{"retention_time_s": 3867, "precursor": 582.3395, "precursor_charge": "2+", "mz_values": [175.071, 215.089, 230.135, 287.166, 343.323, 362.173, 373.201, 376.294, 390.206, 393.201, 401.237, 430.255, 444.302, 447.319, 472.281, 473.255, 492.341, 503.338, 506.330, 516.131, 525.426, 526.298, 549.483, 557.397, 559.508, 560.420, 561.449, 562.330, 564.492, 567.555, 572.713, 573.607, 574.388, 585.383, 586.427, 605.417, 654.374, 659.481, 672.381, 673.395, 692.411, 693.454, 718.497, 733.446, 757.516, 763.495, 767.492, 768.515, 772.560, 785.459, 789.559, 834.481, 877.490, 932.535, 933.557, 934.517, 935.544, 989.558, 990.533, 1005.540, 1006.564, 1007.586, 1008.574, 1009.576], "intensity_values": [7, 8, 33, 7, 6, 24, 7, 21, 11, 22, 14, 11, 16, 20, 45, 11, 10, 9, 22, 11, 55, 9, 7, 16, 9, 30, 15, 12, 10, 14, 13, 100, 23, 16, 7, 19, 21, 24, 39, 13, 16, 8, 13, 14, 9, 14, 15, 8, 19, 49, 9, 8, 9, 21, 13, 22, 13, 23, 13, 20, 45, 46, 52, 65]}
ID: (+229.16)-GNAISLFGR
ID confidence: 99%
Not ruled out: none close
Molecular formula: C49[13C]4H87N14[15N]O14; Calculated mass: 1162.6661 Da; Precursor mass error: -1.5 ppm; Bond coverage: 7 of 8; From protein: Acetyl-CoA carboxylase 1 (ACACA, Q13085); Residues: 368-376; Species: Homo sapiens
Peak annotations: y6 at 692.411 | y8 at 877.490 | b2 at 401.237 | b3 at 472.281 | b5 at 672.381 | b6 at 785.459 | b7 at 932.535 | b8 at 989.558 | y3-NH3 at 362.173 | y8-H2O²⁺ at 430.255 | b5-H2O at 654.374 | b5 13C at 673.395

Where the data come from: Origin (species): Homo sapiens. Conditions of this sample: strain: SK-N-SH; material: cells; extract: streptavidin enrichment of probe-labelled proteins, tryptic peptides; fraction: fraction 4. Protein digestion was performed with trypsin. Setup: Orbitrap Fusion, CID.